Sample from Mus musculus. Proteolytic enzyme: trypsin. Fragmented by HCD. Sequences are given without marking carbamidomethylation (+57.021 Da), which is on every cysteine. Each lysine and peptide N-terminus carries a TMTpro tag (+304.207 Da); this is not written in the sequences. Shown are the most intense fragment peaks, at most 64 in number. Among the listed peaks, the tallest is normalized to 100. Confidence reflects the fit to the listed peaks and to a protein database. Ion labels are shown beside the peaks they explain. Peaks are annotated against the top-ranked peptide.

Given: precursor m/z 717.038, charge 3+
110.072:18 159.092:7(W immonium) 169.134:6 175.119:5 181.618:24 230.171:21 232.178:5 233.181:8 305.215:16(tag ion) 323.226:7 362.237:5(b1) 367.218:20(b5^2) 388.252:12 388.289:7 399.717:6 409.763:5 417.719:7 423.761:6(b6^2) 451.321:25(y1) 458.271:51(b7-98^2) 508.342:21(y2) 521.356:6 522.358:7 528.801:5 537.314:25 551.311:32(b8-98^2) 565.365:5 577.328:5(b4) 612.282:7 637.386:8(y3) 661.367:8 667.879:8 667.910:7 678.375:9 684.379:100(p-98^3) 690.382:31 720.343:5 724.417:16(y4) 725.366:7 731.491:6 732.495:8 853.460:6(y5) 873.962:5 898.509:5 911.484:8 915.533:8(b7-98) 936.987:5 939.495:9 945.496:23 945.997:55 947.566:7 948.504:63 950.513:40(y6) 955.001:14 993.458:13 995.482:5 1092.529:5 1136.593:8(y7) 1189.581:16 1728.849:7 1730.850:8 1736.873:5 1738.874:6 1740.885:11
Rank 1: GAGSRLS(+79.97)WPESEGK
Reliability: 99%
Other contenders: none close
Modifications: phosphorylation on S7
Theoretical neutral mass: 2148.0862 Da
Explained intensity: 41%
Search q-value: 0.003
Protein match: Arf-GAP with GTPase, ANK repeat and PH domain-containing protein 2 (Agap2, Q3UHD9)
Protein positions: 205-218
Protein's organism: Mus musculus
Order taken from the database: A2-S4